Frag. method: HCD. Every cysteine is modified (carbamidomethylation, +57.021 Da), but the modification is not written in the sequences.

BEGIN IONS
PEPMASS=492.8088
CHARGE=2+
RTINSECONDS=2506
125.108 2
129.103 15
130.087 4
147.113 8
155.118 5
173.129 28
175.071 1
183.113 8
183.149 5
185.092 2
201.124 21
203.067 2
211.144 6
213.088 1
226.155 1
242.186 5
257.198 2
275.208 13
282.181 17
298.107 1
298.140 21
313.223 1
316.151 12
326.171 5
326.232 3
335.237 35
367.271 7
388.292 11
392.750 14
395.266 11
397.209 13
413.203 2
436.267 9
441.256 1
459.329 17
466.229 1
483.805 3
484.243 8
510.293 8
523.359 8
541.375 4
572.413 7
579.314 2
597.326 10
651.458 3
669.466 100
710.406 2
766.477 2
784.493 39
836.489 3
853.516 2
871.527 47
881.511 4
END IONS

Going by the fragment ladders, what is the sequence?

Neutral mass 983.603 Da (precursor m/z 492.8088, 2+).

Here is the y series, read from the C-terminus and starting from water plus a proton (19.018):
y1 147.113: +128.095 = K
y2 275.208: +128.095 = K
y3 388.292: +113.084 = L/I
y4 459.329: +71.037 = A
y5 572.413: +113.084 = L/I
y6 669.466: +97.053 = P
y7 784.493: +115.027 = D
y8 871.527: +87.034 = S
MH+ minus the last y ion: 113.08 = L/I

b ladder (N-terminus first), start = proton (1.007):
b2 201.124: +200.117 = a gap consistent with L/I + S, or T + V
b3 316.151: +115.027 = D
b4 413.203: +97.052 = P
b6 597.326: +184.123 = a gap consistent with A + L/I
b7 710.406: +113.080 = L/I
End of the b ladder to MH+ - H2O: 256.19 = perhaps K + K

Result: LSDPLALKK, 983.602 Da (calculated). The ladders do not distinguish L from I.

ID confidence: 0.99
Explained peaks: 129.10 [y1-H2O] | 130.09 [y1-NH3] | 147.11 [y1] | 173.13 [a2] | 175.07 [internal SD-CO] | 183.11 [b2-H2O] | 183.15 [internal PL-CO] | 185.09 [internal DP-CO] | 201.12 [b2] | 203.07 [internal SD] | 211.14 [internal PL] | 213.09 [internal DP] | 242.19 [internal LK] | 257.20 [y2-H2O] | 275.21 [y2] | 282.18 [internal PLA] | 298.14 [b3-H2O] | 313.22 [internal ALK] | 316.15 [b3] | 326.17 [internal DPL] | 335.24 [y6++] | 388.29 [y3] | 392.75 [y7++] | 395.27 [internal PLAL] | 397.21 [internal DPLA] | 413.20 [b4] | 436.27 [y8++] | 459.33 [y4] | 483.81 [prec-H2O++] | 523.36 [internal PLALK] | 572.41 [y5] | 579.31 [b6-H2O] | 597.33 [b6] | 669.47 [y6] | 710.41 [b7] | 766.48 [y7-H2O] | 784.49 [y7] | 853.52 [y8-H2O] | 871.53 [y8]